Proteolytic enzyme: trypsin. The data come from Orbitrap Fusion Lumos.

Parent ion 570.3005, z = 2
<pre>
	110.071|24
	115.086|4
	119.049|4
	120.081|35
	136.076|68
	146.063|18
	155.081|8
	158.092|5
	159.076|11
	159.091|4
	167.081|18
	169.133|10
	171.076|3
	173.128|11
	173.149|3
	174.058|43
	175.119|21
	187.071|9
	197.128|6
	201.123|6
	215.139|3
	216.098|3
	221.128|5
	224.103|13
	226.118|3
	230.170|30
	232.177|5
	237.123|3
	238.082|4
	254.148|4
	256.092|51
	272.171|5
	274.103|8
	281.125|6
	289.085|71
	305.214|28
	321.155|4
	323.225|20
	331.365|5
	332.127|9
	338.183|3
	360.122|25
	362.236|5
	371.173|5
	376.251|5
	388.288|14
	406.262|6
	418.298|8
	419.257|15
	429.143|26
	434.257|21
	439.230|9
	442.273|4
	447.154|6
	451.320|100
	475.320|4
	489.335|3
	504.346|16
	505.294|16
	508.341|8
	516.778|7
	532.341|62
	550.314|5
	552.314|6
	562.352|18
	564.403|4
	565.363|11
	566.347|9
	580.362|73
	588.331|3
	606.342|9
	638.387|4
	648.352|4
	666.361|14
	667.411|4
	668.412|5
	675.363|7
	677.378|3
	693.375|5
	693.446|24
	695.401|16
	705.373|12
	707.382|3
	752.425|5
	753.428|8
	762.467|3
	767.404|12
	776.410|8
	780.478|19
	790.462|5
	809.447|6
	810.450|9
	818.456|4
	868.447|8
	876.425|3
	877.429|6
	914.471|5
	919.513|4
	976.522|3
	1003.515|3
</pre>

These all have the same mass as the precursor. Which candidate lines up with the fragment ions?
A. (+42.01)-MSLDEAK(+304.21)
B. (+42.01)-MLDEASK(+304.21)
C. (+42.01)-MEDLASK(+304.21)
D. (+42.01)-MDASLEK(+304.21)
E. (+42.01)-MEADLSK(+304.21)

D: (+42.01)-MDASLEK(+304.21). b and y ions matched: 2 for A, 2 for B, 3 for C, 8 for D and 3 for E.

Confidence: high
What each peak is: {"146.063": "a1", "174.058": "b1", "256.092": "int DAS-H2O", "274.103": "int DAS", "289.085": "b2", "305.214": "cleaved tag", "332.127": "a3", "360.122": "b3", "429.143": "b4-H2O", "447.154": "b4", "451.320": "y1", "562.352": "y2-H2O", "580.362": "y2", "693.446": "y3", "762.467": "y4-H2O", "780.478": "y4"}